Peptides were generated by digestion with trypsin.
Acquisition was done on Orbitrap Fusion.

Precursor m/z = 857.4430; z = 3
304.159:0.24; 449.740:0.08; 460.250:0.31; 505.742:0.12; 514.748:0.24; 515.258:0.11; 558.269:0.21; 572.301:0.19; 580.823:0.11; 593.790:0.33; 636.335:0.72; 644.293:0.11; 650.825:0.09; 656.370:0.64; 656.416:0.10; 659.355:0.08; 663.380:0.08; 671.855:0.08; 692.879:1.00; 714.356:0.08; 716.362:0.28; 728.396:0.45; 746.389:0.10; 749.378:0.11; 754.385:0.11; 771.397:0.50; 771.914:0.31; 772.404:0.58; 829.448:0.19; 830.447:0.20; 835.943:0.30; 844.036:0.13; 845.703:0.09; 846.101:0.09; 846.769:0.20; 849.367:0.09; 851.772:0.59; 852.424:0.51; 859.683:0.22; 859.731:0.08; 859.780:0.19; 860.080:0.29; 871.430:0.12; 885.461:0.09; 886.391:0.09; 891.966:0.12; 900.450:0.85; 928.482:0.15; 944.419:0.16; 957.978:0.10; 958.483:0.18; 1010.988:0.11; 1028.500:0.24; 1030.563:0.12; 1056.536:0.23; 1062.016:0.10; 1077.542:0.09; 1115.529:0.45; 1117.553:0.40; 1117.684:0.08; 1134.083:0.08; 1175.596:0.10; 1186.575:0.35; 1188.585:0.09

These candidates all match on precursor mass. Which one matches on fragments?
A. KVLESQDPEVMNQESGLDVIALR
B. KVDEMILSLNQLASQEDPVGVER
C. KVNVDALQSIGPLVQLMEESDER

B, namely KVDEMILSLNQLASQEDPVGVER.

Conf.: firm, 99%
Explained peaks: 304.16 = y2, 449.74 = b8-H2O 2+, 460.25 = y4, 505.74 = y9-H2O 2+, 514.75 = y9 2+, 558.27 = y10 2+, 572.30 = b10 2+, 593.79 = y11 2+, 636.34 = b11 2+, 656.37 = y6, 692.88 = b12 2+, 714.36 = y13 2+, 716.36 = b6, 728.40 = b13 2+, 771.40 = y7, 771.91 = b14 2+, 829.45 = b7, 830.45 = b7 iso1, 835.94 = b15 2+, 851.77 = prec-NH3 3+, 871.43 = y16 2+, 900.45 = y8, 957.98 = b17 2+, 958.48 = b17 2+ iso1, 1028.50 = y9, 1115.53 = y10, 1134.08 = b21 2+, 1186.58 = y11